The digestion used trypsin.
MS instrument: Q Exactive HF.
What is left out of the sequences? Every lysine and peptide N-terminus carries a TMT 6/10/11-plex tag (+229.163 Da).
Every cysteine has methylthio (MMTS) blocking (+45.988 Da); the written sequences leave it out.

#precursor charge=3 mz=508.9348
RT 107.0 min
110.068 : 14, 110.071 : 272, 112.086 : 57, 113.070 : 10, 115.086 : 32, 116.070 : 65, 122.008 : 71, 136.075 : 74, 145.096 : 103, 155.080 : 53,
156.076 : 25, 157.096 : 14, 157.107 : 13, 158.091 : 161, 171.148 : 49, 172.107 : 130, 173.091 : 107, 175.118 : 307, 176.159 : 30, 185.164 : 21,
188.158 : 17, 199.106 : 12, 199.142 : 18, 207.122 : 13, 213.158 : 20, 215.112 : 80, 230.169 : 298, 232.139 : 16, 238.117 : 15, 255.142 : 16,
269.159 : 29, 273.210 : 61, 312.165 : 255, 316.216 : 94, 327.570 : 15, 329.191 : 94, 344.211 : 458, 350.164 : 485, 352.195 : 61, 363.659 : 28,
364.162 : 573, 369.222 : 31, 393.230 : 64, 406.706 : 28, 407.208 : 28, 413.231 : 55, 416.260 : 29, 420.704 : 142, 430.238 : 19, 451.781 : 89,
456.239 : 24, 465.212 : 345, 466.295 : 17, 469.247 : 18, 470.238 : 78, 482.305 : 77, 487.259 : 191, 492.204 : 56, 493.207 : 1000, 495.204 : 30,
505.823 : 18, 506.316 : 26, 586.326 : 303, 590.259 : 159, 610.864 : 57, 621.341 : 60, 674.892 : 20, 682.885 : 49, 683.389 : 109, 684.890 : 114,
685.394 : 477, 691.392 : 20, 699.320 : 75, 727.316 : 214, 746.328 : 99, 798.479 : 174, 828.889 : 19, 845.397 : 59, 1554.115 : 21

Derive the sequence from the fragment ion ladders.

With m/z 508.9348 and charge 3+, the precursor has a neutral mass of 1523.783 Da.

y-ion series, C-terminus onward, starting at 19.018 (water plus a proton):
y1 175.118: +156.100 = R
y2 232.139: +57.021 = G
y3 329.191: +97.052 = P
y4 430.238: +101.047 = T
y5 487.259: +57.021 = G
y6 586.326: +99.067 = V
y7 685.394: +99.068 = V
y8 798.479: +113.085 = L/I
MH+ - last y ion: 726.31 = a gap (residues unknown)

Stepping through the b ions from the N-terminus, beginning from a proton (1.007):
b1 344.211: +343.204 = N with the terminal +229.16
b2 493.207: +148.996 = C(+45.99)
b3 590.259: +97.052 = P
b4 727.316: +137.057 = H

The peptide NCPHIVVGTPGR is the match, with a theoretical mass of 1523.790 Da. The mass differences alone cannot distinguish L from I.

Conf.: confident
Marked peaks: b2 at 493.207, b4²⁺ at 364.162, y7 at 685.394, b1 at 344.211, a2 at 465.212, y1 at 175.118, y6 at 586.326, tag ion at 230.169, Imm-H at 110.071, y3-NH3 at 312.165, b4 at 727.316, y5 at 487.259, y8 at 798.479, y1-NH3 at 158.091, b3 at 590.259, b5²⁺ at 420.704, a1 at 316.216, y3 at 329.191, y2-NH3 at 215.112, b6²⁺ at 470.238, a4 at 699.320, Imm-R-NH3 at 112.086, internal PG at 155.080, internal VV-CO at 171.148, internal IV-CO at 185.164, internal IV at 213.158, y4 at 430.238, y5-H2O at 469.247, internal VV at 199.142, y2 at 232.139, internal VG at 157.096, y1-H2O at 157.107, internal TP at 199.106